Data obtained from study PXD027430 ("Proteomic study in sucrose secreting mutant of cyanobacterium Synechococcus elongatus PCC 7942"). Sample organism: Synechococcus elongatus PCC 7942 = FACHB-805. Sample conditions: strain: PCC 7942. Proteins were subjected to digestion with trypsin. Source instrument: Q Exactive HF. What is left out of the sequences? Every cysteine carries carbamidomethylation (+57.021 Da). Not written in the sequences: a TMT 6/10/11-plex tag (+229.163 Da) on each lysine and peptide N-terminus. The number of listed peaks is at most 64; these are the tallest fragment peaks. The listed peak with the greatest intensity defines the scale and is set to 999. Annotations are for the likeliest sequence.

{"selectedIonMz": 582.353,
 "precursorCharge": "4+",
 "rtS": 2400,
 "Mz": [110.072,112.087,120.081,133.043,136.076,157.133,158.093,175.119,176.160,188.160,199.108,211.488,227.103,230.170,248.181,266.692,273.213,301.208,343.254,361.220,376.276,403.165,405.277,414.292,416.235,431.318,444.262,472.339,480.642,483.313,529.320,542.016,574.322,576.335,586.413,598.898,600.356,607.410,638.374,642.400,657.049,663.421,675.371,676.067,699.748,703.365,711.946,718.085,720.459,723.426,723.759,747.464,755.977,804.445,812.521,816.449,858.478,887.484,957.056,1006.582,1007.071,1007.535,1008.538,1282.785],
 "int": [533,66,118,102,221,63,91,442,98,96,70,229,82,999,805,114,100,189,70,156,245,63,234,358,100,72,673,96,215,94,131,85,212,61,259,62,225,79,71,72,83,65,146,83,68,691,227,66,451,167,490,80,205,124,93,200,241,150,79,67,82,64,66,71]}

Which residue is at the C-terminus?
Lysine, i.e. K.

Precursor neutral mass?
2325.383 Da. Working: subtract the proton mass 1.00728 from the m/z, then multiply by 4.

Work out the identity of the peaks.
112.087 -> imm. R-NH3; 133.043 -> imm. C(cam); 230.170 -> intact tag; 273.213 -> a1; 301.208 -> b1; 376.276 -> y1; 403.165 -> internal LCE; 405.277 -> y6+++; 414.292 -> b2; 472.339 -> y4++; 480.642 -> y8+++; 542.016 -> y10+++; 574.322 -> b3; 586.413 -> y3; 598.898 -> y6-NH3++; 607.410 -> y6++; 638.374 -> y12+++; 663.421 -> y7-NH3++; 675.371 -> a4; 676.067 -> y13+++; 703.365 -> b4; 711.946 -> y8-NH3++; 720.459 -> y8++; 747.464 -> y9-NH3++; 755.977 -> y9++; 812.521 -> y10++; 816.449 -> b5; 887.484 -> b6; 957.056 -> y12++

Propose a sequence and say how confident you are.
ALCELAPENRKPLK (confident, 99%)